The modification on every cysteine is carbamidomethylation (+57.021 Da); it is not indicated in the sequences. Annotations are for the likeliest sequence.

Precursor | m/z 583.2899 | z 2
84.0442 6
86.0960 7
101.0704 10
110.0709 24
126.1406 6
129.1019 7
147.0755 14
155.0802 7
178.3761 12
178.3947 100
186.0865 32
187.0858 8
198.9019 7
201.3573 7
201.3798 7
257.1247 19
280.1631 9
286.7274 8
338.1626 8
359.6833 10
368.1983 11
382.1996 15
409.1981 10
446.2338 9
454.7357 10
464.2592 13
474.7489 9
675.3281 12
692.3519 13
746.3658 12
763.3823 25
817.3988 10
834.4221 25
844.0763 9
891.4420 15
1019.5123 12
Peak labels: 186.09 int. NA, 763.38 b8, 834.42 b9, 110.07 H immonium, 257.12 y3-H2O, 382.20 b8++, 891.44 b10, 147.08 y2, 464.26 b5, 692.35 b7, 675.33 b7-NH3, 746.37 b8-NH3, 1019.51 b11, 409.20 b9-NH3++, 817.40 b9-NH3, 101.07 Q immonium, 446.23 b10++, 338.16 b7-NH3++, 86.10 L/I immonium, 84.04 Q-NH3 immonium
First choice: LGHGVNNAAGQAG
How sure: 0.99
Mods: none | Elemental formula: C47H76N18O17 | Precursor mass error: +1.4 ppm | Cleavages seen: 6 of 12 | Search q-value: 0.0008 | Protein match: Isoform 2 of Suprabasin (SBSN, Q6UWP8-2) | Protein positions: 115-127 | Precursor neutral mass: 1164.565 Da | Stretches of unproven order: L1-V5, A12-G13

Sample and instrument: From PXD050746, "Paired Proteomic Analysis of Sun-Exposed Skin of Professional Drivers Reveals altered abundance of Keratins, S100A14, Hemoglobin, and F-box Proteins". The biological source of the sample is Homo sapiens. The peptides come from proteins digested with trypsin. Acquisition: HCD on Orbitrap Fusion Lumos.